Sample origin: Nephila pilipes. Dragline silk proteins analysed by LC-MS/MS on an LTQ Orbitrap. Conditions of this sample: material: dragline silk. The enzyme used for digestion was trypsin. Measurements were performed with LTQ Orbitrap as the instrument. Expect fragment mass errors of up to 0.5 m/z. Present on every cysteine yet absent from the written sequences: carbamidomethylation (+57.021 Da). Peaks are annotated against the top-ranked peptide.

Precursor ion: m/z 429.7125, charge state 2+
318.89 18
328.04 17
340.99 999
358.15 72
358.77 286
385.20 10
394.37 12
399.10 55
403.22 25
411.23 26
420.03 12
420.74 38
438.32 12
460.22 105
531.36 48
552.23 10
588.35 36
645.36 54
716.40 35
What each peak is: [(358.77, "y9²⁺"), (399.10, "y4-H2O"), (531.36, "y6"), (420.74, "precursor-H2O²⁺"), (716.40, "y9"), (385.20, "b6")]
Likeliest peptide: AAGGAGGQGGR
Probability correct: 90%
Next best: n/a
Chemical formula: C32H55N15O13
Monoisotopic mass: 857.4104 Da
Precursor error: +0.1 ppm
Bonds covered: 3 of 10
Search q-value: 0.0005
Protein match: Major ampullate spidroin 3C variant 1 (MaSp3C1, A0A8X6USJ2)
Termini: one end was not made by the enzyme
Order not shown by the fragments: G3-A5, G7-R11